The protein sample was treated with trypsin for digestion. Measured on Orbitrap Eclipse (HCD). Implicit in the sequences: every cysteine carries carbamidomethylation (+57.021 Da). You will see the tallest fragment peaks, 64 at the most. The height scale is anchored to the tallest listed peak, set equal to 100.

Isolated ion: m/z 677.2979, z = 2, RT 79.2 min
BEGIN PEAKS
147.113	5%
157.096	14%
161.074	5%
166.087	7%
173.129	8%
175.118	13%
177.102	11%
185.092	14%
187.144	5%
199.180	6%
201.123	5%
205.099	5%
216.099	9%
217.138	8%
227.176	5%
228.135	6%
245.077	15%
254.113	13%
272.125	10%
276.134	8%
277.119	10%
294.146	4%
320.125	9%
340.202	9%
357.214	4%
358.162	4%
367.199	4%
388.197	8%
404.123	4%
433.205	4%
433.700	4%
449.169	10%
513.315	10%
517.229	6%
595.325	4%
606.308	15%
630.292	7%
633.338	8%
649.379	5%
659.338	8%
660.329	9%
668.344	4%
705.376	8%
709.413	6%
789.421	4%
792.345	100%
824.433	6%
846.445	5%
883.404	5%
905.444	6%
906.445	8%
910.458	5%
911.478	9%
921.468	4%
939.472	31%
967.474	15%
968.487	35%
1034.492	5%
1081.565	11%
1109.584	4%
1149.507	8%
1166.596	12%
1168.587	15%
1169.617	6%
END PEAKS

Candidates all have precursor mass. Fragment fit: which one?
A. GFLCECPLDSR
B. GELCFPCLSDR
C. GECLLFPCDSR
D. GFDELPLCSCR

(D)
Ion types: b and y; matched: 3 for A, 1 for B, 1 for C and 8 for D.

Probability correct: 99%
Fragment assignments: y1 175.12, a2 177.10, b2 205.10, b3 320.13, internal DEL 358.16, b4 449.17, y6 792.35, y7 905.44, y8 1034.49, y9 1149.51